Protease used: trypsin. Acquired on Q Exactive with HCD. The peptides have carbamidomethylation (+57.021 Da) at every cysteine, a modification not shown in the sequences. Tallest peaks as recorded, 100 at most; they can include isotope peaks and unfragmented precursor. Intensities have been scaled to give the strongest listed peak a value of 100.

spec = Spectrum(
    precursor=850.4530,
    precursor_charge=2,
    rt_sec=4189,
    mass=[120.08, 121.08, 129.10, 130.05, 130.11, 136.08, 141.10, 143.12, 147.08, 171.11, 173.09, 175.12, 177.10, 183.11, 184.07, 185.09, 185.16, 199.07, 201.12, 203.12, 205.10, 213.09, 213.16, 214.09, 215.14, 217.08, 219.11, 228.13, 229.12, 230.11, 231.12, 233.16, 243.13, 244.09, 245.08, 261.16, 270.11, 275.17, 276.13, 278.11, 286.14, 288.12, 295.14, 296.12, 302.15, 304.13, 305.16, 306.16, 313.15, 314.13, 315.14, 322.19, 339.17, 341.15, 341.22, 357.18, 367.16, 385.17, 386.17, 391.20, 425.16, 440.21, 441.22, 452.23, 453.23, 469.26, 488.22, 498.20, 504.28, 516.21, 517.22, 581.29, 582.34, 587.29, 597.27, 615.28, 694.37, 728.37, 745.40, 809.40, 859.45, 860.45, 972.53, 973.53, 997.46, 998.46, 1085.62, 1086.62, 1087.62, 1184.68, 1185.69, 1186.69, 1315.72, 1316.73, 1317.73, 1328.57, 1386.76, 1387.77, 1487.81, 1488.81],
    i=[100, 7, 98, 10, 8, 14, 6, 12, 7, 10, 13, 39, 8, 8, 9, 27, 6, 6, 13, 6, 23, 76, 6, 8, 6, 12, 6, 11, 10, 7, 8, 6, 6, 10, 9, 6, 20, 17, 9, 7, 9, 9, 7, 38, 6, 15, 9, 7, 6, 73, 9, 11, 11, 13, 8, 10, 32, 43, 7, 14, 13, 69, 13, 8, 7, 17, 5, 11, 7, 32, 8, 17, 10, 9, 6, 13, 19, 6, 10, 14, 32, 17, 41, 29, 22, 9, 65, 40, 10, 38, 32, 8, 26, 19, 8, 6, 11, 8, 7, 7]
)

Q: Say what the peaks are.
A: 175.12: y1 +R; 322.19: y2 +F; 469.26: y3 +F; 582.34: y4 +I; 745.40: y5 +Y; 859.45: y6 +N; 972.53: y7 +I; 1085.62: y8 +L; 1184.68: y9 +V; 1315.72: y10 +M; 1386.76: y11 +A; 1487.81: y12 +T; 213.09: b2 +PD; 314.13: b3 +T; 385.17: b4 +A; 516.21: b5 +M; 615.28: b6 +V; 728.37: b7 +L; 305.16: y2-NH3; 452.23: y3-NH3; 296.12: b3-H2O; 367.16: b4-H2O; 498.20: b5-H2O; 597.27: b6-H2O; 185.09: a2; 286.14: a3; 357.18: a4; 488.22: a5; 587.29: a6; 173.09: int. TA; 185.16: int. VL-CO; 199.07: int. DT-H2O; 203.12: int. MV-CO; 213.16: int. VL; 217.08: int. DT; 228.13: int. IN; 231.12: int. MV; 233.16: int. IF-CO; 261.16: int. IF; 270.11: int. DTA-H2O; 278.11: int. NY; 288.12: int. DTA; 295.14: int. FF; 302.15: int. AMV; 304.13: int. TAM; 341.22: int. LIN; 391.20: int. INY; 504.28: int. LINY; 120.08: imm. F; 136.08: imm. Y; 121.08: imm. F M+1; 214.09: b2 M+1; 315.14: b3 M+1; 386.17: b4 M+1; 517.22: b5 M+1; 860.45: y6 M+1; 973.53: y7 M+1; 1086.62: y8 M+1; 1087.62: y8 M+2; 1185.69: y9 M+1; 1186.69: y9 M+2; 1316.73: y10 M+1; 1317.73: y10 M+2; 1387.77: y11 M+1; 1488.81: y12 M+1

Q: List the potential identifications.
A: PDTAMVLINYIFFR (confidence 0.99)

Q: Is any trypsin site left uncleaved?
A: None were missed.

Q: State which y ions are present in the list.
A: y1, y2, y3, y4, y5, y6, y7, y8, y9, y10, y11 and y12.